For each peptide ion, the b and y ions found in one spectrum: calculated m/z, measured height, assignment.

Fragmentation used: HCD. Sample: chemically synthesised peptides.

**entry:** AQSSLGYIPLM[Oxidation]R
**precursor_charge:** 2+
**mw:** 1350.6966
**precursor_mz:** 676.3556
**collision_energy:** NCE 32
│ M/Z │ Int. │ assignment │
│ 175.119 │ 17 │ y1 │
│ 200.103 │ 72 │ b2 │
│ 287.135 │ 19 │ b3 │
│ 322.154 │ 4 │ y2 │
│ 374.167 │ 5 │ b4 │
│ 435.238 │ 3 │ y3 │
│ 487.251 │ 3 │ b5 │
│ 532.291 │ 99 │ y4 │
│ 533.292 │ 9 │ y9^2 │
│ 544.273 │ 1 │ b6 │
│ 645.375 │ 29 │ y5 │
│ 707.336 │ 3 │ b7 │
│ 808.439 │ 22 │ y6 │
│ 820.420 │ 1 │ b8 │
│ 865.460 │ 100 │ y7 │
│ 978.544 │ 23 │ y8 │
│ 1065.576 │ 20 │ y9 │
│ 1152.608 │ 62 │ y10 │

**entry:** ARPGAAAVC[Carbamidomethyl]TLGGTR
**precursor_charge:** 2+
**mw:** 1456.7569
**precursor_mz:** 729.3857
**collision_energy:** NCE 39
│ M/Z │ Int. │ assignment │
│ 175.119 │ 58 │ y1 │
│ 228.146 │ 53 │ b2 │
│ 382.220 │ 11 │ b4 │
│ 390.210 │ 7 │ y4 │
│ 503.294 │ 9 │ y5 │
│ 595.331 │ 22 │ b7 │
│ 604.341 │ 13 │ y6 │
│ 615.817 │ 16 │ y13^2 │
│ 694.399 │ 20 │ b8 │
│ 764.372 │ 29 │ y7 │
│ 863.440 │ 25 │ y8 │
│ 934.477 │ 31 │ y9 │
│ 955.478 │ 15 │ b10 │
│ 1005.515 │ 18 │ y10 │
│ 1076.552 │ 18 │ y11 │
│ 1133.573 │ 24 │ y12 │
│ 1182.605 │ 5 │ b13 │
│ 1230.626 │ 100 │ y13 │
│ 1283.652 │ 5 │ b14 │

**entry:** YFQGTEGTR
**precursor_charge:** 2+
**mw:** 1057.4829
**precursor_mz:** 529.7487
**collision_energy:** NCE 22
│ M/Z │ Int. │ assignment │
│ 175.119 │ 2 │ y1 │
│ 276.167 │ 1 │ y2 │
│ 311.139 │ 56 │ b2 │
│ 333.188 │ 9 │ y3 │
│ 374.683 │ 41 │ y7^2 │
│ 439.198 │ 25 │ b3 │
│ 448.217 │ 20 │ y8^2 │
│ 462.231 │ 8 │ y4 │
│ 496.219 │ 3 │ b4 │
│ 563.278 │ 9 │ y5 │
│ 597.267 │ 2 │ b5 │
│ 620.300 │ 81 │ y6 │
│ 726.309 │ 1 │ b6 │
│ 748.358 │ 100 │ y7 │
│ 895.427 │ 9 │ y8 │

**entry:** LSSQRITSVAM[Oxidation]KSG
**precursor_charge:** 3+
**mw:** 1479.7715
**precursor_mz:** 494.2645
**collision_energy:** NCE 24
│ M/Z │ Int. │ assignment │
│ 163.071 │ 1 │ y2 │
│ 201.123 │ 22 │ b2 │
│ 255.123 │ 3 │ y5^2 │
│ 286.661 │ 3 │ b5^2 │
│ 291.166 │ 4 │ y3 │
│ 304.657 │ 3 │ y6^2 │
│ 343.203 │ 4 │ b6^2 │
│ 348.173 │ 2 │ y7^2 │
│ 393.727 │ 8 │ b7^2 │
│ 437.243 │ 3 │ b8^2 │
│ 438.202 │ 5 │ y4 │
│ 486.777 │ 2 │ b9^2 │
│ 509.239 │ 20 │ y5 │
│ 533.290 │ 4 │ y10^2 │
│ 572.315 │ 3 │ b5 │
│ 597.319 │ 7 │ y11^2 │
│ 608.307 │ 6 │ y6 │
│ 640.835 │ 88 │ y12^2 │
│ 684.351 │ 100 │ y13^2 │
│ 695.339 │ 12 │ y7 │
│ 786.447 │ 2 │ b7 │
│ 796.387 │ 3 │ y8 │
│ 873.479 │ 4 │ b8 │

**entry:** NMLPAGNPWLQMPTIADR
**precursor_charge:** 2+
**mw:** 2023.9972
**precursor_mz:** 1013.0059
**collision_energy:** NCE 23
│ M/Z │ Int. │ assignment │
│ 175.119 │ 3 │ y1 │
│ 246.091 │ 17 │ b2 │
│ 290.146 │ 1 │ y2 │
│ 359.175 │ 29 │ b3 │
│ 361.183 │ 9 │ y3 │
│ 584.286 │ 3 │ b6 │
│ 672.367 │ 20 │ y6 │
│ 698.329 │ 15 │ b7 │
│ 803.408 │ 13 │ y7 │
│ 833.922 │ 100 │ y15^2 │
│ 890.464 │ 20 │ y16^2 │
│ 931.467 │ 10 │ y8 │
│ 955.984 │ 2 │ y17^2 │
│ 981.461 │ 3 │ b9 │
│ 1044.551 │ 5 │ y9 │
│ 1094.545 │ 4 │ b10 │
│ 1222.604 │ 5 │ b11 │
│ 1327.683 │ 24 │ y11 │
│ 1353.644 │ 6 │ b12 │
│ 1441.726 │ 2 │ y12 │
│ 1498.747 │ 4 │ y13 │
│ 1569.784 │ 1 │ y14 │
│ 1666.837 │ 16 │ y15 │

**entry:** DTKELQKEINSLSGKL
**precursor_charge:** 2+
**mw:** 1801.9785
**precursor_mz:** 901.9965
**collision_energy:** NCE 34
│ M/Z │ Int. │ assignment │
│ 132.102 │ 11 │ y1 │
│ 217.082 │ 26 │ b2 │
│ 260.197 │ 81 │ y2 │
│ 317.218 │ 42 │ y3 │
│ 345.177 │ 32 │ b3 │
│ 404.250 │ 70 │ y4 │
│ 474.219 │ 100 │ b4 │
│ 587.304 │ 29 │ b5 │
│ 604.366 │ 20 │ y6 │
│ 715.362 │ 27 │ b6 │
│ 718.409 │ 30 │ y7 │
│ 831.493 │ 17 │ y8 │
│ 843.457 │ 12 │ b7 │
│ 844.483 │ 22 │ y15^2 │
│ 960.536 │ 25 │ y9 │
│ 972.500 │ 13 │ b8 │
│ 1088.631 │ 24 │ y10 │

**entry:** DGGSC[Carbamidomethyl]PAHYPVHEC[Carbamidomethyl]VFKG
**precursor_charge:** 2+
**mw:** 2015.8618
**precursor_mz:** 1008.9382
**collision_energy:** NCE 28
│ M/Z │ Int. │ assignment │
│ 204.134 │ 22 │ y2 │
│ 317.109 │ 8 │ b4 │
│ 351.203 │ 28 │ y3 │
│ 450.271 │ 8 │ y4 │
│ 477.140 │ 12 │ b5 │
│ 610.302 │ 31 │ y5 │
│ 639.770 │ 12 │ b12^2 │
│ 645.230 │ 10 │ b7 │
│ 686.827 │ 6 │ y11^2 │
│ 704.291 │ 24 │ b13^2 │
│ 739.344 │ 22 │ y6 │
│ 770.872 │ 39 │ y13^2 │
│ 782.289 │ 58 │ b8 │
│ 784.306 │ 85 │ b14^2 │
│ 833.840 │ 100 │ b15^2 │
│ 850.887 │ 15 │ y14^2 │
│ 876.403 │ 27 │ y7 │
│ 894.403 │ 8 │ y15^2 │
│ 907.375 │ 78 │ b16^2 │
│ 922.914 │ 13 │ y16^2 │
│ 945.352 │ 73 │ b9 │
│ 951.425 │ 85 │ y17^2 │
│ 971.422 │ 81 │ b17^2 │
│ 1072.524 │ 86 │ y9 │
│ 1141.473 │ 19 │ b11 │
│ 1235.588 │ 32 │ y10 │
│ 1278.532 │ 6 │ b12 │
│ 1372.647 │ 12 │ y11 │
│ 1407.575 │ 6 │ b13 │
│ 1540.737 │ 5 │ y13 │

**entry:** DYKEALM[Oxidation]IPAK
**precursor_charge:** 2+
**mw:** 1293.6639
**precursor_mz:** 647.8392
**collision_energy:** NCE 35
│ M/Z │ Int. │ assignment │
│ 147.113 │ 22 │ y1 │
│ 218.150 │ 13 │ y2 │
│ 279.098 │ 4 │ b2 │
│ 315.203 │ 100 │ y3 │
│ 407.193 │ 4 │ b3 │
│ 428.287 │ 13 │ y4 │
│ 434.199 │ 2 │ b7^2 │
│ 508.794 │ 23 │ y9^2 │
│ 536.235 │ 12 │ b4 │
│ 575.322 │ 8 │ y5 │
│ 590.326 │ 6 │ y10^2 │
│ 607.272 │ 5 │ b5 │
│ 688.406 │ 10 │ y6 │
│ 720.356 │ 5 │ b6 │
│ 759.443 │ 21 │ y7 │
│ 867.392 │ 4 │ b7 │
│ 888.486 │ 28 │ y8 │
│ 980.476 │ 2 │ b8 │
│ 1016.581 │ 5 │ y9 │

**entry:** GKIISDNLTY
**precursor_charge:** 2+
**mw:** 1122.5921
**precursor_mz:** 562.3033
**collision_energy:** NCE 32
│ M/Z │ Int. │ assignment │
│ 182.081 │ 100 │ y1 │
│ 186.124 │ 33 │ b2 │
│ 283.129 │ 47 │ y2 │
│ 299.208 │ 24 │ b3 │
│ 412.292 │ 20 │ b4 │
│ 421.243 │ 3 │ b8^2 │
│ 471.766 │ 4 │ b9^2 │
│ 499.324 │ 7 │ b5 │
│ 614.351 │ 6 │ b6 │
│ 728.394 │ 34 │ b7 │
│ 841.478 │ 27 │ b8 │
│ 942.525 │ 11 │ b9 │

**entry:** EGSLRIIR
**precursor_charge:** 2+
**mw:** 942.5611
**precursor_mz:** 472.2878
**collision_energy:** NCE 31
│ M/Z │ Int. │ assignment │
│ 175.119 │ 81 │ y1 │
│ 187.071 │ 6 │ b2 │
│ 274.103 │ 6 │ b3 │
│ 279.198 │ 1 │ y4^2 │
│ 288.203 │ 18 │ y2 │
│ 335.740 │ 6 │ y5^2 │
│ 379.256 │ 2 │ y6^2 │
│ 401.287 │ 37 │ y3 │
│ 407.767 │ 100 │ y7^2 │
│ 543.289 │ 13 │ b5 │
│ 656.373 │ 14 │ b6 │
│ 769.457 │ 31 │ b7 │

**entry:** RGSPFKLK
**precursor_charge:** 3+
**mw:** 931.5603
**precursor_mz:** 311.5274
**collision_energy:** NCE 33
│ M/Z │ Int. │ assignment │
│ 147.113 │ 21 │ y1 │
│ 214.130 │ 12 │ b2 │
│ 260.197 │ 20 │ y2 │
│ 301.162 │ 100 │ b3 │
│ 388.292 │ 9 │ y3 │
│ 398.215 │ 2 │ b4 │
│ 535.360 │ 6 │ y4 │
│ 545.283 │ 7 │ b5 │
│ 673.378 │ 2 │ b6 │

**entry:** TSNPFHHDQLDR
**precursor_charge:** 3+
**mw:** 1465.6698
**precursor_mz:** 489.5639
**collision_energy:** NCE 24
│ M/Z │ Int. │ assignment │
│ 175.119 │ 4 │ y1 │
│ 189.087 │ 17 │ b2 │
│ 303.130 │ 2 │ b3 │
│ 392.191 │ 4 │ y6^2 │
│ 403.230 │ 1 │ y3 │
│ 460.720 │ 12 │ y7^2 │
│ 531.289 │ 4 │ y4 │
│ 534.255 │ 7 │ y8^2 │
│ 582.781 │ 100 │ y9^2 │
│ 639.802 │ 66 │ y10^2 │
│ 646.315 │ 4 │ y5 │
│ 646.786 │ 1 │ b11^2 │
│ 683.318 │ 30 │ y11^2 │
│ 684.310 │ 2 │ b6 │
│ 783.374 │ 7 │ y6 │
│ 920.433 │ 4 │ y7 │

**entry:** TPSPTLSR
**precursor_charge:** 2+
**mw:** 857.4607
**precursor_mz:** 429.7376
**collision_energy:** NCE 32
│ M/Z │ Int. │ assignment │
│ 175.119 │ 8 │ y1 │
│ 199.108 │ 32 │ b2 │
│ 262.151 │ 6 │ y2 │
│ 286.140 │ 8 │ b3 │
│ 287.171 │ 34 │ y5^2 │
│ 330.687 │ 6 │ y6^2 │
│ 375.235 │ 9 │ y3 │
│ 379.214 │ 15 │ y7^2 │
│ 476.283 │ 23 │ y4 │
│ 573.336 │ 100 │ y5 │
│ 660.367 │ 77 │ y6 │
│ 757.420 │ 13 │ y7 │